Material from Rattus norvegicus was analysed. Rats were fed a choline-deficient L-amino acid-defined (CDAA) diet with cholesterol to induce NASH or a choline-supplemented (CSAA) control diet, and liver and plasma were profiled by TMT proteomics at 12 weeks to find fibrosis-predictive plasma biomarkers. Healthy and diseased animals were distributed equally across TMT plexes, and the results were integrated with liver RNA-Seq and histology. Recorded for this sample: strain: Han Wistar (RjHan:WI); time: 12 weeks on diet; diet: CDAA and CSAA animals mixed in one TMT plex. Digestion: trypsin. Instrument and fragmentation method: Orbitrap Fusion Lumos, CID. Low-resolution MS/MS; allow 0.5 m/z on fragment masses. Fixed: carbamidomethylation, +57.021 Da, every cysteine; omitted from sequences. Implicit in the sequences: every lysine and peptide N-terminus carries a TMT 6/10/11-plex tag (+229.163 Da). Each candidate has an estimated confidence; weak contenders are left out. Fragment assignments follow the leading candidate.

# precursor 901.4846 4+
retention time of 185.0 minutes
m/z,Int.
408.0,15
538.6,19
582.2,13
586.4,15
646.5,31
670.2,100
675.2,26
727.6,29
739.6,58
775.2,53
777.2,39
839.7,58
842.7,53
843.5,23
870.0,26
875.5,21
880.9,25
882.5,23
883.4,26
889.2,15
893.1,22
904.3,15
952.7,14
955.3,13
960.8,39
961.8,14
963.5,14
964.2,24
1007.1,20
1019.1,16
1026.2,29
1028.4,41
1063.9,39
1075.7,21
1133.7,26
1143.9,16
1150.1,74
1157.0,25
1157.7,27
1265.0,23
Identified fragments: y3 at 586.4, y6 at 882.5, y9(2+) at 670.2, y10(2+) at 727.6, y11(2+) at 777.2, y12(2+) at 842.7, y14(2+) at 963.5, y15(2+) at 1028.4, y16(2+) at 1063.9, y18(2+) at 1157.0, y20(2+) at 1265.0, b3(2+) at 408.0, b5(2+) at 538.6, b6(2+) at 582.2, b7(2+) at 646.5, b8(2+) at 675.2, b9(2+) at 739.6, b10(2+) at 775.2, b11(2+) at 839.7, b12(2+) at 904.3, b13(2+) at 960.8, b14(2+) at 1026.2, y15-18(2+) at 1019.1, b5 or b15(2+) at 1075.7
Peptide: KLNFNSEGEAEELMVDNWRPAQPLK
ID confidence: 99%
Precursor error: -2.2 ppm; Bond coverage: 15 of 24; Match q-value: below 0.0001; Order taken from the database: K1-N3, F4-N5, N17-R19, P20-Q22, P23-K25